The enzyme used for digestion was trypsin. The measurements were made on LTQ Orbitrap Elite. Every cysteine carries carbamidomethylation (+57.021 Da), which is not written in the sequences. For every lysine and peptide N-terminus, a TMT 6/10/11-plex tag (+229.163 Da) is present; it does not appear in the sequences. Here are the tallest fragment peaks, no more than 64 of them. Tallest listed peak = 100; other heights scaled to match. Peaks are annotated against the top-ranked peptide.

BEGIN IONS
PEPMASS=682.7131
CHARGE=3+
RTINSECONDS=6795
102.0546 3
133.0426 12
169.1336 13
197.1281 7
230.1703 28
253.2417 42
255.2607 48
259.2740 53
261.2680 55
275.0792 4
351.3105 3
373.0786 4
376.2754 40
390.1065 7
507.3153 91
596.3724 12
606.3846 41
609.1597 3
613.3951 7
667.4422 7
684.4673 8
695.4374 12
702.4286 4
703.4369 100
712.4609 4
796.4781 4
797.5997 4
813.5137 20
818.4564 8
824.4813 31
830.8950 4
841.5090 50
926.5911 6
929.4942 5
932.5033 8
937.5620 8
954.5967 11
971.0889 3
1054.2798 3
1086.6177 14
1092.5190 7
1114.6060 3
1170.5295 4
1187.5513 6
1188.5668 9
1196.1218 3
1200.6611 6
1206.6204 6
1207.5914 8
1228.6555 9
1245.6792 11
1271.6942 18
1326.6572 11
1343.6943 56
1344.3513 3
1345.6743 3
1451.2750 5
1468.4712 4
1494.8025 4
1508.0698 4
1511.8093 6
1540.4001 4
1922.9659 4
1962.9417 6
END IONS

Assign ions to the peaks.
376.2754  y1 +K
507.3153  y2 +M
606.3846  y3 +V
703.4369  y4 +P
818.4564  y5 +D
932.5033  y6 +N
1092.5190  y7 +C
613.3951  b3 +RIN
712.4609  b4 +V
841.5090  b5 +E
954.5967  b6 +L
1114.6060  b7 +C
1228.6555  b8 +N
1343.6943  b9 +D
596.3724  b3-NH3
695.4374  b4-NH3
824.4813  b5-NH3
937.5620  b6-NH3
1326.6572  b9-NH3
684.4673  a4
813.5137  a5
926.5911  a6
1200.6611  a8
169.1336  PV-CO internal
197.1281  PV internal
275.0792  CN internal
390.1065  CND internal
102.0546  imm. E
133.0426  imm. C(cam)
230.1703  intact tag

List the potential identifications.
RINVELCNDPVMK
Confidence: 99%

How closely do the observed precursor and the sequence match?
Expected m/z 682.7129; deviation +0.4 ppm.

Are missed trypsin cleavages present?
1, after R1.

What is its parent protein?
Tektin (MGAL_10B037938, A0A8B6HQ37), residues 400 to 412.